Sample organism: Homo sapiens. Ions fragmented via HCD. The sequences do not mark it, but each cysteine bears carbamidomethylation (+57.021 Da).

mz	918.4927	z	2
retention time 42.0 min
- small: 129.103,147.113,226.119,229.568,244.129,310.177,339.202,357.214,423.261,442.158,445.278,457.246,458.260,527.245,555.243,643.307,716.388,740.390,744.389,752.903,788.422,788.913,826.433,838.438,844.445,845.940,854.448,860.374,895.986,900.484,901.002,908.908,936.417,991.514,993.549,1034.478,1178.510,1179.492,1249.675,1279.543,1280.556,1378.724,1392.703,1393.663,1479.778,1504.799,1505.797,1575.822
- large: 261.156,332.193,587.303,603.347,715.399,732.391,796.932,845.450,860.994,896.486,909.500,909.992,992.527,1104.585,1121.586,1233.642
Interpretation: DKLTEKEFIEGTLANK (0.99)
Modifications: none; Formula: C81H134N20O28; Calculated mass: 1834.9676 Da; Precursor mass error: +1.7 ppm; Share of listed intensity explained: 75%; Species: Homo sapiens; Observed mass: 1834.971 Da; Order not shown by the fragments: G11-T12
Annotated peaks:
129.103: y1-H2O
147.113: y1
226.119: b2-H2O
244.129: b2
261.156: y2
332.193: y3
339.202: b3-H2O
357.214: b3
445.278: y4
458.260: b4
587.303: b5
603.347: y6
715.399: b6
732.391: y7
740.390: y13^2+
744.389: b13-NH3^2+
752.903: b13^2+
788.422: b14^2+
796.932: y14^2+
826.433: b7-H2O
844.445: b7
845.450: b15^2+
860.994: y15^2+
909.500: parent-H2O^2+
909.992: parent-NH3^2+
991.514: b8
992.527: y9
1104.585: b9
1121.586: y10
1233.642: b10
1249.675: y11
1378.724: y12
1479.778: y13
1504.799: b13
1505.797: b13 isotope
1575.822: b14